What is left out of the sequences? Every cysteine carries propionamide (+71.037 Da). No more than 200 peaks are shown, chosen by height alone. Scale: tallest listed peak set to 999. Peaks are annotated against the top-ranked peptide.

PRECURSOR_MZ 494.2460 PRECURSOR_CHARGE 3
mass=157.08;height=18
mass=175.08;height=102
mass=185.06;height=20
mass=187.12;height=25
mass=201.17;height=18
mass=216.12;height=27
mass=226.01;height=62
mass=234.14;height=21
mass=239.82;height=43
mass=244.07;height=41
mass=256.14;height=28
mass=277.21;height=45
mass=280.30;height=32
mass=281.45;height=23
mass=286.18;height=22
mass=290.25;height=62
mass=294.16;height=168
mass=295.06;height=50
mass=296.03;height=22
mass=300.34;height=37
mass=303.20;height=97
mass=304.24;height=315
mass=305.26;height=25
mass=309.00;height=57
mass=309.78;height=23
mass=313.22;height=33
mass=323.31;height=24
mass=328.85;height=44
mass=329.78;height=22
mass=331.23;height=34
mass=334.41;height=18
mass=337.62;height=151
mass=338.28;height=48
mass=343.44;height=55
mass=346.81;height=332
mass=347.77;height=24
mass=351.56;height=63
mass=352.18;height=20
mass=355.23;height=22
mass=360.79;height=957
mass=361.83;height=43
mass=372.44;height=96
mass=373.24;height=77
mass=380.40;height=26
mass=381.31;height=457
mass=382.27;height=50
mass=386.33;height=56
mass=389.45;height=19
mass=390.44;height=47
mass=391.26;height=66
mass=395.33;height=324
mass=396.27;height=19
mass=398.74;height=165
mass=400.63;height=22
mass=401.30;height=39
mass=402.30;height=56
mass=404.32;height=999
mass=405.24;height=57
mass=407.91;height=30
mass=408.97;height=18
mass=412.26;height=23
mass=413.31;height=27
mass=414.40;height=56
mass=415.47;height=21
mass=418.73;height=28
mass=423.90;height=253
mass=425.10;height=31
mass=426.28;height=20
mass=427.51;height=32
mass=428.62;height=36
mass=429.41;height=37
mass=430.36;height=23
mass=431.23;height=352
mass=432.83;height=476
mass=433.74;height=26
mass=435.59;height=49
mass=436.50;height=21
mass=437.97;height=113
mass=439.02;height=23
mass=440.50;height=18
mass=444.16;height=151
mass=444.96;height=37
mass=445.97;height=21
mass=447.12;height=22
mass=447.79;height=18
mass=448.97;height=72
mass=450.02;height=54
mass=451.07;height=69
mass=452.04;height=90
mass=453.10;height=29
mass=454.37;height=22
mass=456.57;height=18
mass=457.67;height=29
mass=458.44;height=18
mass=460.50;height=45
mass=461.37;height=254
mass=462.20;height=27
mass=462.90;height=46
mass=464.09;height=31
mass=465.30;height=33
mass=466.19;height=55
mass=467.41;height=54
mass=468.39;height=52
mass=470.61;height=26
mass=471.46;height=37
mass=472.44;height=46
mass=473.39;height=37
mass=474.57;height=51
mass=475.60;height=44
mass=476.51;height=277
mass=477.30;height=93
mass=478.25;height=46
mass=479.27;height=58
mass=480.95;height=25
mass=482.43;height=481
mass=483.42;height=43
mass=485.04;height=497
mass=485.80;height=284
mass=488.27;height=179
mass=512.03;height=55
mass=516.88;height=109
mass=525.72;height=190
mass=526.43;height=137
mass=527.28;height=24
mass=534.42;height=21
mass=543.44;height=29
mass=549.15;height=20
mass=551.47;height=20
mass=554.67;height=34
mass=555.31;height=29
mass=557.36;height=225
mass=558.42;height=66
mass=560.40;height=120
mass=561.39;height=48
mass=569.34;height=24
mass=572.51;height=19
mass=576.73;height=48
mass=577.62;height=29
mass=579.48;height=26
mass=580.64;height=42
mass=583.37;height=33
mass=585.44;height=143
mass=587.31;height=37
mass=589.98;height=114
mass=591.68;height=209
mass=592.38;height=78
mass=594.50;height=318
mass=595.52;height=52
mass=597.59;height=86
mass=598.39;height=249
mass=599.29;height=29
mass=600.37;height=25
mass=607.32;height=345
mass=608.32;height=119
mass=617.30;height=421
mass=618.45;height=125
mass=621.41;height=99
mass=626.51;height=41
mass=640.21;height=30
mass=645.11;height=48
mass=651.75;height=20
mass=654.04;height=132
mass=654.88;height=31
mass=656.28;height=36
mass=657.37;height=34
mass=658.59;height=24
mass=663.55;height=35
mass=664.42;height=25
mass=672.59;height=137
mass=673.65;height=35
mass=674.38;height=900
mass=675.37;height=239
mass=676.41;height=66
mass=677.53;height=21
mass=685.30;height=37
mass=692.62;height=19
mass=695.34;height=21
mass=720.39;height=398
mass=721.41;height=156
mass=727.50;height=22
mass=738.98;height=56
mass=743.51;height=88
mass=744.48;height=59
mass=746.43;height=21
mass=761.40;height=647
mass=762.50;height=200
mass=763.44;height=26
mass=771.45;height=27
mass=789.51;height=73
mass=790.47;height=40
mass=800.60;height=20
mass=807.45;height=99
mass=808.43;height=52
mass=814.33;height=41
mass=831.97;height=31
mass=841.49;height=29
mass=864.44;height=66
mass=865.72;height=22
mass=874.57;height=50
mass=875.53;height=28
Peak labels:
175.08 → y1 +R
303.20 → y2 +Q
431.23 → y3 +Q
560.40 → y4 +E
617.30 → y5 +G
674.38 → y6 +G
337.62 → y6(2+)
761.40 → y7 +S
381.31 → y7(2+)
437.97 → y8(2+) +L
594.50 → y11(2+) +PSE
672.59 → y12(2+) +R
294.16 → b2 +HR
391.26 → b3 +P
607.32 → b5 +SE
304.24 → b5(2+)
720.39 → b6 +L
360.79 → b6(2+)
807.45 → b7 +S
404.32 → b7(2+)
864.44 → b8 +G
432.83 → b8(2+)
461.37 → b9(2+) +G
525.72 → b10(2+) +E
589.98 → b11(2+) +Q
654.04 → b12(2+) +Q
585.44 → y11-18(2+)
395.33 → b7-18(2+)
423.90 → b8-18(2+)
516.88 → b10-18(2+)
488.27 → parent-18(3+)
561.39 → y4+i
608.32 → b5+i
618.45 → y5+i
675.37 → y6+i
721.41 → b6+i
762.50 → y7+i
808.43 → b7+i
Proposed peptide: HRPSELSGGEQQR
Estimated probability: 99%
PTMs: none
Chemical formula: C59H97N23O22
Theoretical neutral mass: 1479.7179 Da
Share of listed intensity explained: 54%
Bonds covered: 11 of 12
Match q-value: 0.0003
Residues whose order the peaks leave open: S4-E5

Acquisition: Sample details: run type: fraction series; organism: Methanosaeta and Candidatus Velamenicoccus archaeovorus (enrichment culture); material: cells; medium: methanogenic medium with limonene as carbon source; fraction: gel slice 10. Protein cleavage by trypsin. Recorded with CID fragmentation (instrument: LTQ Orbitrap Velos). Fragments were measured at unit resolution, so match them within 0.5 m/z.